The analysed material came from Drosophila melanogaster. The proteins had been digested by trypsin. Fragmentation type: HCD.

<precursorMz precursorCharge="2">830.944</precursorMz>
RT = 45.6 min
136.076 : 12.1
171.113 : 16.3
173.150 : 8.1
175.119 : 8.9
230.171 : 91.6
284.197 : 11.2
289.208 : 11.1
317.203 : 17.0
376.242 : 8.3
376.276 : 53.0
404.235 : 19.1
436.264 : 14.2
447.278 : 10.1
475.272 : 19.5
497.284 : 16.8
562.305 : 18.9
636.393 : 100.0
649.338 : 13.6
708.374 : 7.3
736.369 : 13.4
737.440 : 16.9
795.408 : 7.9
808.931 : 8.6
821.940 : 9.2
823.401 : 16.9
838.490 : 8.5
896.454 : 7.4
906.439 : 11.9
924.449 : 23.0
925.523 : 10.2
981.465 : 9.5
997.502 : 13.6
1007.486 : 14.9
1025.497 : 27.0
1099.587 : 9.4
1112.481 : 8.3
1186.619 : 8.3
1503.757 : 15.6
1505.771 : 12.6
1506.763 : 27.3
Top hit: [TMT6plex]-SSASSSSTTPYK[TMT6plex], probability 0.99
Elemental formula: C65[13C]8H119N15[15N]2O26 | Calculated mass: 1659.8721 Da | Backbone bonds with an ion: 10 of 11 | Source protein: GH05836p (Dmel\CG10139, Q7K5M2) | Protein's organism: Drosophila melanogaster | Order taken from the database: P10-Y11
Peaks accounted for: 136.08 = immonium Y, 230.17 = cleaved tag, 289.21 = a1, 317.20 = b1, 376.24 = a2, 376.28 = y1, 404.24 = b2, 447.28 = a3, 475.27 = b3, 562.31 = b4, 636.39 = y3, 649.34 = b5, 708.37 = a6, 736.37 = b6, 737.44 = y4, 795.41 = a7, 821.94 = precursor-H2O(2+), 823.40 = b7, 838.49 = y5, 896.45 = a8, 906.44 = b8-H2O, 924.45 = b8, 925.52 = y6, 997.50 = a9, 1007.49 = b9-H2O, 1025.50 = b9, 1099.59 = y8, 1186.62 = y9